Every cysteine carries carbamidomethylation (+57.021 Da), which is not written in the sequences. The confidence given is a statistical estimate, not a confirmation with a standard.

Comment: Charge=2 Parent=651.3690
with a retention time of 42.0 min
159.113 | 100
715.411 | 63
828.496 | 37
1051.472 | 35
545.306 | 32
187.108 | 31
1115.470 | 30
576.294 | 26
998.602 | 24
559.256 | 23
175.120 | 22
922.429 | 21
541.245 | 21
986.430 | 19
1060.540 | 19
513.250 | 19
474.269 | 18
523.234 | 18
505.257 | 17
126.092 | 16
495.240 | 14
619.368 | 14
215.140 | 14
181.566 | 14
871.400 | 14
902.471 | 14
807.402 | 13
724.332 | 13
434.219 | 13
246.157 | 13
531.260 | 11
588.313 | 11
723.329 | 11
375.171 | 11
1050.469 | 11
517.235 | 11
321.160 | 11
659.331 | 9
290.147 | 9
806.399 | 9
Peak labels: imm K(ac)-NH3 = 126.092; y1+ = 175.120; y2+ = 290.147; GM[+15.9949]K[+42.0106] internal = 375.171; y4+ = 474.269; y5+ = 545.306; parent-CH4SO++ = 619.368; y6+ = 715.411; y7+ = 828.496; y8+ = 998.602
Call: VGM[+15.9949]K[+42.0106]IK[+42.0106]AAIDR (fairly high, 90%)
Molecular formula: C56H100N16O17S | Precursor mass error: +4.7 ppm | Cleavages seen: 7 of 10 | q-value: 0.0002 | Protein: IML2-like protein YKR018C (YKR018C, P36114) | Organism: Saccharomyces cerevisiae | Neutral mass: 1300.723 Da

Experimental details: The sample comes from Saccharomyces cerevisiae. The study measures how much alanine is wrongly incorporated into yeast proteins when cells express one of 57 alanine tRNAs with altered anticodons. Each strain carries a single-copy plasmid with one tRNA variant under doxycycline induction, and the proteome is analysed by LC-MS/MS to detect substitutions of the codon-specified amino acid by alanine. Recorded for this sample: material: cells; medium: medium lacking leucine and uracil. Protease: trypsin. The spectra come from Orbitrap Eclipse, and fragmentation was by HCD.